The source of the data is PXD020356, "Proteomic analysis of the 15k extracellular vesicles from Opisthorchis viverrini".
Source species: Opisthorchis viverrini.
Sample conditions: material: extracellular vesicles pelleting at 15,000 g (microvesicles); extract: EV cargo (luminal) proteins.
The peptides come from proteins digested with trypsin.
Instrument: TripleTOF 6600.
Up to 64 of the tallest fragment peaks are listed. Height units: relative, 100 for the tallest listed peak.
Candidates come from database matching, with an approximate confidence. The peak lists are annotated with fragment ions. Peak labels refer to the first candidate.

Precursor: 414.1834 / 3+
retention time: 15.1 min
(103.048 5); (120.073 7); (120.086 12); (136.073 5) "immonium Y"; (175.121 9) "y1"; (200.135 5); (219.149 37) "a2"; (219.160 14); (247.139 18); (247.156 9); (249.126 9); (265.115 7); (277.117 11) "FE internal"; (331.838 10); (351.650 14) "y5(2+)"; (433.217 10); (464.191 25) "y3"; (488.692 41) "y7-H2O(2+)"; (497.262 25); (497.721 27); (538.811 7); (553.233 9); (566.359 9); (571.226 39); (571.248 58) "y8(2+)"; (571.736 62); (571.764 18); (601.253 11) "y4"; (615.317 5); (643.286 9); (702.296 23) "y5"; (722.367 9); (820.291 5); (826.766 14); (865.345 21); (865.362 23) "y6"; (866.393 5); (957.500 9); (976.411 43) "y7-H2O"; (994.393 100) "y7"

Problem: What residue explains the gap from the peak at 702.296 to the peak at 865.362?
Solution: The peaks are 163.066 apart, matching tyrosine (Y) with residue mass 163.063.

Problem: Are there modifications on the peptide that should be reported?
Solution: Yes: carbamidomethylation on C7.

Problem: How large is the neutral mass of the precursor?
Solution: 1239.528 Da, calculated as (m/z − 1.00728) × 3.

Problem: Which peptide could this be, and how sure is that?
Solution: VFEYTHC[Carbamidomethyl]ER, probability 0.99

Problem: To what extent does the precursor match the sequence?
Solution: Compared with the calculated m/z (414.1854), the error amounts to -4.7 ppm.

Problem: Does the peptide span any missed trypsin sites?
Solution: Zero missed sites.

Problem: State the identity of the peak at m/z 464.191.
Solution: What appears at m/z 464.191 is y3, namely the last 3 residues (CER), charge 1+.

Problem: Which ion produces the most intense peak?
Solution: m/z 994.393 is identified as y7, representing the last 7 residues (EYTHCER), charge 1+.